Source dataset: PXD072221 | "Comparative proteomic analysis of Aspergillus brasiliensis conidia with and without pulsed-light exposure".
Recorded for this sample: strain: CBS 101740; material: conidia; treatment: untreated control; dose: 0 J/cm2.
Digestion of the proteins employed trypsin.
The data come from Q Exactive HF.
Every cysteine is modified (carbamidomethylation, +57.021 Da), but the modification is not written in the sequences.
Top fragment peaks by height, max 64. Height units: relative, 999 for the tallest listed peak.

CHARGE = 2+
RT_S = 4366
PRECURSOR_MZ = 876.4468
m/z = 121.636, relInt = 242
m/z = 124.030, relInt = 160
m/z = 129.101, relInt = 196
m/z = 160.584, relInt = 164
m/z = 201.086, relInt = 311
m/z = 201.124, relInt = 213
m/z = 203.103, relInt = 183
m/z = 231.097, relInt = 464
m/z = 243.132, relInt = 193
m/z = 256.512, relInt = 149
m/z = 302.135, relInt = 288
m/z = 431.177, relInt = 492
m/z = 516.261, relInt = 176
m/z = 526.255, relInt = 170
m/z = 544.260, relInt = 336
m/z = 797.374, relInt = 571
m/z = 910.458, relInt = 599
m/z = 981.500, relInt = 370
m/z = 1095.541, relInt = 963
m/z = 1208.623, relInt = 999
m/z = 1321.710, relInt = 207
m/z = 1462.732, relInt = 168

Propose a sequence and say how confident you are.
TEAEIINAISYAEATR [0.99]

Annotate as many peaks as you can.
- 797.374: y7+
- 910.458: y8+ +I
- 981.500: y9+ +A
- 1095.541: y10+ +N
- 1208.623: y11+ +I
- 1321.710: y12+ +I
- 231.097: b2+ +TE
- 302.135: b3+ +A
- 431.177: b4+ +E
- 544.260: b5+ +I
- 526.255: b5-H2O+
- 203.103: a2+
- 201.086: internal EA
- 201.124: internal IS
- 243.132: internal EI